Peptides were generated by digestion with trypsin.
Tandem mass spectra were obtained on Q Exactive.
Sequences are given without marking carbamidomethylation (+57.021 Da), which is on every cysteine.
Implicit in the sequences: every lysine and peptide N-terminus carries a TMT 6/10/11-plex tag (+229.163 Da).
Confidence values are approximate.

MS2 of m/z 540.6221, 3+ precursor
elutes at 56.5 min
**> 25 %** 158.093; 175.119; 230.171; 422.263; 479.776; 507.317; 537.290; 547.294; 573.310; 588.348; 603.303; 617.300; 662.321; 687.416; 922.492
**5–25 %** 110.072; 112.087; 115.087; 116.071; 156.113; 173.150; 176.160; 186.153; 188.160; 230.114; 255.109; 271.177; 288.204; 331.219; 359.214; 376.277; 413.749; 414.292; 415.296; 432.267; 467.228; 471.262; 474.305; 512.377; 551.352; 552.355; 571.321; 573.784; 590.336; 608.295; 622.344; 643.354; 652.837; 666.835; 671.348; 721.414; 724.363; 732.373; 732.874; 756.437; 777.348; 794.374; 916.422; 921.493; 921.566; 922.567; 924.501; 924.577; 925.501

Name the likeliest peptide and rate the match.
TTDDDRVNSVLR - 99%

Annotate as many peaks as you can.
112.087 → imm R-NH3
158.093 → y1-NH3
175.119 → y1
230.171 → cleaved tag
271.177 → y2-NH3
288.204 → y2
331.219 → b1
413.749 → y7-NH3++
422.263 → y7++
432.267 → b2
467.228 → b6++
471.262 → y8-NH3++
474.305 → y4
479.776 → y8++
537.290 → y9++
547.294 → b3
571.321 → y5-NH3
573.784 → b8++
588.348 → y5
608.295 → b9-H2O++
617.300 → b9++
662.321 → b4
666.835 → b10++
687.416 → y6
777.348 → b5
916.422 → b6-NH3

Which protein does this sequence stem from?
1,3-beta-glucan synthase component FKS1 (FKS1, P38631), residues 1590 to 1601.